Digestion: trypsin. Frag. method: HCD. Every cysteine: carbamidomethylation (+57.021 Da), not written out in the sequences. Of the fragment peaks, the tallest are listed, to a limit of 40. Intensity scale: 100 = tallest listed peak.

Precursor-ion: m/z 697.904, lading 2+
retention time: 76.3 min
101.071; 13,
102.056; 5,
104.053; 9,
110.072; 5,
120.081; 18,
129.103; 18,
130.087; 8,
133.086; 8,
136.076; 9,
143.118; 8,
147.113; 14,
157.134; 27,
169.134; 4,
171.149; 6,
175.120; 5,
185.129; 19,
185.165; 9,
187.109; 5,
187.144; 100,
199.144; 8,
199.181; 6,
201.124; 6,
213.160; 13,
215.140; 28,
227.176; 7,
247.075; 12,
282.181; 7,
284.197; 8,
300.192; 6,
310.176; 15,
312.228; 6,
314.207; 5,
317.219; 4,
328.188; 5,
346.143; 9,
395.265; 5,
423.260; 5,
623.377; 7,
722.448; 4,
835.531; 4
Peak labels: 147.113 is y_1, 310.176 is y_2, 423.260 is y_3, 623.377 is y_5, 722.448 is y_6, 835.531 is y_7, 215.140 is b_2, 129.103 is y_1-H2O, 130.087 is y_1-NH3, 187.144 is a_2, 185.165 is int. VL-CO, 187.109 is int. VS, 199.181 is int. LI-CO, 201.124 is int. SL, 213.160 is int. VL, 227.176 is int. LI, 247.075 is int. MD, 282.181 is int. LVS-H2O, 300.192 is int. LVS, 312.228 is int. VLV, 314.207 is int. SLI, 328.188 is int. DVL, 346.143 is int. MDV, 104.053 is imm. M, 136.076 is imm. Y
Proposed peptide: TLMDVLVSLIYK
Match probability: 50%
Other possibilities: TIMDVLVSLIYK, 50%
The sequence fits with Ile and with Leu.
Neutral mass: 1393.793 Da